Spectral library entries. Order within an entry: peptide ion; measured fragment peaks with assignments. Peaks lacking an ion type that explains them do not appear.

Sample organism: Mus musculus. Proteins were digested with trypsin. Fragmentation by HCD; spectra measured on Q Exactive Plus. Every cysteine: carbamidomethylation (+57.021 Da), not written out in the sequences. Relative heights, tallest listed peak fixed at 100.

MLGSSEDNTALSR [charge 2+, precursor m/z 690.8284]
104.053   22 imm. M | 175.119   38 y1+ | 217.137   100 a2+ | 245.131   23 b2+ | 262.150   12 y2+ |
446.270   13 y4+ | 661.365   23 y6+ | 776.390   23 y7+ | 905.432   18 y8+ | 992.460   29 y9+ |
1079.492   19 y10+ | 1118.505   12 y11-H2O+ | 1136.517   95 y11+
Probability: 99%

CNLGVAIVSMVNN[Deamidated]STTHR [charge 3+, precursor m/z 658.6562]
157.097   14 internal-GV | 157.133   23 internal-AI-CO | 175.119   31 y1+ | 185.128   24 internal-AI | 191.084   9 internal-SM-CO |
219.079   10 internal-SM | 228.134   40 internal-NL | 258.054   18 b2-NH3+ | 275.080   70 b2+ | 284.196   9 internal-VAI |
341.219   19 internal-LGVA | 388.164   20 b3+ | 413.226   11 y3+ | 428.157   17 b4-NH3+ | 445.189   9 b4+ |
514.274   10 y4+ | 544.257   9 b5+ | 574.260   10 y10++ | 598.263   22 b6-NH3+ | 601.304   61 y5+ |
615.290   19 b6+ | 623.796   10 y11++ | 711.350   19 b7-NH3+ | 716.328   33 y6+ | 728.374   15 b7+ |
813.341   11 y7-NH3+ | 830.373   100 y7+ | 929.442   62 y8+ | 1060.480   33 y9+ | 1130.479   12 y10-NH3+ |
1147.513   90 y10+ | 1246.582   45 y11+
Probability: 98%

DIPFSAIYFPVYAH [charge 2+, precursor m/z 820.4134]
120.080   30 imm. F | 136.075   18 imm. Y | 156.076   56 y1+ | 201.122   48 a2+ | 227.114   26 y2+ |
229.117   13 b2+ | 314.147   21 internal-PFS-H2O | 326.169   9 b3+ | 332.159   37 internal-PFS | 360.191   21 internal-PVY |
390.175   44 y3+ | 403.194   42 internal-PFSA | 431.227   29 internal-PVYA | 507.259   9 internal-YFPV | 516.279   19 internal-PFSAI |
586.295   100 y5+ | 631.304   8 b6+ | 679.342   11 internal-PFSAIY | 733.364   38 y6+ | 896.425   41 y7+ |
1009.508   18 y8+ | 1080.547   12 y9+ | 1167.578   28 y10+ | 1314.651   8 y11+
Probability: 99%